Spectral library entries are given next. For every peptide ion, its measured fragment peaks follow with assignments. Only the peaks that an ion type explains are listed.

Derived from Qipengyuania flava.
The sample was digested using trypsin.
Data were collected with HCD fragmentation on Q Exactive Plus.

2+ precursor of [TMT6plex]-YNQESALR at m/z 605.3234
mz = 102.0555; relInt = 609; label = immonium E,
mz = 112.0869; relInt = 1039; label = immonium R-NH3,
mz = 158.0919; relInt = 1210; label = y1-NH3,
mz = 175.1185; relInt = 9999; label = y1,
mz = 230.1694; relInt = 8794; label = intact tag,
mz = 271.1747; relInt = 888; label = y2-NH3,
mz = 288.2020; relInt = 855; label = y2,
mz = 365.2388; relInt = 963; label = a1,
mz = 393.2336; relInt = 1056; label = b1,
mz = 446.2714; relInt = 3698; label = y4,
mz = 596.3191; relInt = 2422; label = precursor-H2O(2+),
mz = 596.8115; relInt = 2961; label = precursor-NH3(2+),
mz = 635.3303; relInt = 981; label = b3,
mz = 764.3784; relInt = 2711; label = b4,
mz = 817.4046; relInt = 866; label = y7,
mz = 851.4057; relInt = 3407; label = b5,
mz = 922.4413; relInt = 5061; label = b6
Estimated confidence: near certain, 99%

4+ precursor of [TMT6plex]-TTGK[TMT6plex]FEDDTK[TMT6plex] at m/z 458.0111
mz = 102.0550; relInt = 1103; label = immonium E,
mz = 120.0807; relInt = 6415; label = immonium F,
mz = 203.0660; relInt = 127; label = int(DD-CO),
mz = 230.1700; relInt = 3232; label = intact tag,
mz = 231.0607; relInt = 143; label = int(DD),
mz = 239.1649; relInt = 156; label = y2(2+),
mz = 249.1226; relInt = 397; label = int(FE-CO),
mz = 277.1171; relInt = 370; label = int(FE),
mz = 287.6725; relInt = 175; label = y3-H2O(2+),
mz = 331.2169; relInt = 486; label = b1,
mz = 376.2749; relInt = 5517; label = y1,
mz = 414.2506; relInt = 177; label = b2-H2O,
mz = 414.7699; relInt = 204; label = b4-H2O(2+),
mz = 423.7749; relInt = 9999; label = b4(2+),
mz = 477.3221; relInt = 2697; label = y2,
mz = 489.2866; relInt = 171; label = b3,
mz = 497.3093; relInt = 3703; label = b5(2+),
mz = 561.8310; relInt = 1667; label = b6(2+),
mz = 574.3397; relInt = 576; label = y3-H2O,
mz = 592.3478; relInt = 861; label = y3,
mz = 619.3448; relInt = 1136; label = b7(2+),
mz = 667.8528; relInt = 122; label = b8-H2O(2+),
mz = 668.3533; relInt = 146; label = b8-H2O(2+) iso1,
mz = 676.8578; relInt = 1267; label = b8(2+),
mz = 707.3763; relInt = 826; label = y4,
mz = 818.4074; relInt = 151; label = y5-H2O
Estimated confidence: near certain, 99%

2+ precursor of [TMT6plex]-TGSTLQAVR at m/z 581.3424
mz = 101.0714; relInt = 503; label = immonium Q,
mz = 158.0919; relInt = 546; label = y1-NH3,
mz = 175.1188; relInt = 3477; label = y1,
mz = 230.1697; relInt = 9999; label = intact tag,
mz = 257.1614; relInt = 357; label = y2-NH3,
mz = 331.2195; relInt = 331; label = b1,
mz = 344.2115; relInt = 3120; label = y6(2+),
mz = 475.2708; relInt = 290; label = b3,
mz = 572.3444; relInt = 1842; label = precursor-H2O(2+),
mz = 572.8384; relInt = 402; label = precursor-NH3(2+),
mz = 576.3159; relInt = 1366; label = b4,
mz = 689.4010; relInt = 1331; label = b5,
mz = 756.4239; relInt = 549; label = y7-H2O,
mz = 817.4658; relInt = 1510; label = b6,
mz = 831.4688; relInt = 855; label = y8,
mz = 888.4877; relInt = 1064; label = b7,
mz = 987.5479; relInt = 537; label = b8
Estimated confidence: near certain, 99%

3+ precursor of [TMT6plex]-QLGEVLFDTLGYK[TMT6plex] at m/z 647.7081
mz = 102.0551; relInt = 2970; label = immonium E,
mz = 120.0808; relInt = 7899; label = immonium F,
mz = 230.1696; relInt = 2068; label = intact tag,
mz = 358.2278; relInt = 708; label = b1,
mz = 376.2744; relInt = 4072; label = y1,
mz = 471.3121; relInt = 556; label = b2,
mz = 539.3379; relInt = 2876; label = y2,
mz = 596.3589; relInt = 9999; label = y3,
mz = 657.3766; relInt = 5151; label = b4,
mz = 709.4440; relInt = 1354; label = y4,
mz = 756.4436; relInt = 6934; label = b5,
mz = 810.4893; relInt = 885; label = y5,
mz = 925.5170; relInt = 564; label = y6,
mz = 1016.6005; relInt = 718; label = b7,
mz = 1131.6189; relInt = 903; label = b8,
mz = 1214.6487; relInt = 671; label = b9-H2O
Estimated confidence: near certain, 99%